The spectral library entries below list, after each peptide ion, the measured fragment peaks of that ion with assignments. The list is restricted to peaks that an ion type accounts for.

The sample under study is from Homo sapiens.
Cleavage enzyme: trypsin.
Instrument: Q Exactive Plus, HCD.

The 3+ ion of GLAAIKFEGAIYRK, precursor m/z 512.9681
• (102.054,90) <immonium E>
• (120.081,318) <immonium F>
• (129.102,823) <y1-H2O>
• (130.086,112) <y1-NH3>
• (136.076,266) <immonium Y>
• (143.118,999) <a2>
• (147.112,182) <y1>
• (171.113,252) <b2>
• (242.150,174) <b3>
• (466.274,164) <y3>
• (556.313,208) <y9++>
• (612.857,207) <y10++>
• (648.377,235) <y11++>
• (683.894,725) <y12++>
• (707.423,199) <y6>
• (836.457,216) <y7>
• (983.532,486) <y8>
P(correct): 99%

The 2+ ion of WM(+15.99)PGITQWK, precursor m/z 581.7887
• (129.102,86) <y1-H2O>
• (130.085,32) <y1-NH3>
• (147.113,106) <y1>
• (159.092,263) <immonium W>
• (334.123,185) <b2>
• (415.235,45) <y7++>
• (461.251,61) <y3>
• (562.298,87) <y4>
• (732.405,65) <y6>
• (829.457,999) <y7>
P(correct): 99%

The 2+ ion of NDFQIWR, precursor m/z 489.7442
• (120.081,999) <immonium F>
• (175.119,292) <y1>
• (202.083,168) <a2>
• (230.077,254) <b2>
• (344.170,107) <y2-NH3>
• (361.199,281) <y2>
• (377.146,101) <b3>
• (474.284,438) <y3>
• (585.312,137) <y4-NH3>
• (602.344,422) <y4>
• (749.411,690) <y5>
• (864.437,213) <y6>
P(correct): 99%

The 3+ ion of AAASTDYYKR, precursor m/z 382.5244
• (115.086,42) <a2>
• (131.081,163) <AS-CO internal>
• (136.076,226) <immonium Y>
• (141.066,20) <AS-H2O internal>
• (143.081,650) <b2>
• (158.093,34) <y1-NH3>
• (159.076,167) <AS internal>
• (161.092,118) <ST-CO internal>
• (171.076,159) <ST-H2O internal>
• (175.119,499) <y1>
• (189.087,145) <ST internal>
• (199.071,46) <TD-H2O internal>
• (212.104,35) <AAS-H2O internal>
• (214.119,41) <b3>
• (217.082,101) <TD internal>
• (230.114,34) <AAS internal>
• (251.104,62) <DY-CO internal>
• (279.098,32) <DY internal>
• (286.103,72) <STD-H2O internal>
• (286.187,60) <y2-NH3>
• (292.166,40) <YK internal>
• (303.214,175) <y2>
• (304.115,81) <STD internal>
• (315.173,200) <y4++>
• (362.136,22) <TDY-H2O internal>
• (372.687,208) <y5++>
• (375.150,33) <ASTD internal>
• (380.146,30) <TDY internal>
• (414.206,172) <y6-H2O++>
• (423.211,303) <y6++>
• (457.721,98) <y7-H2O++>
• (466.278,488) <y3>
• (466.727,363) <y7++>
• (493.241,28) <y8-H2O++>
• (502.247,131) <y8++>
• (612.315,63) <y4-NH3>
• (629.341,985) <y4>
• (726.358,46) <y5-H2O>
• (727.342,76) <y5-NH3>
• (744.368,999) <y5>
• (827.405,47) <y6-H2O>
• (845.416,582) <y6>
• (914.437,34) <y7-H2O>
• (932.447,417) <y7>
• (1003.484,28) <y8>
P(correct): 99%

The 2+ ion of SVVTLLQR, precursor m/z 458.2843
• (158.092,98) <y1-NH3>
• (159.113,758) <a2>
• (173.129,375) <VT-CO internal>
• (175.119,732) <y1>
• (187.107,445) <b2>
• (201.123,162) <VT internal>
• (416.261,155) <y3>
• (529.348,410) <y4>
• (630.396,713) <y5>
• (729.460,999) <y6>
P(correct): 98%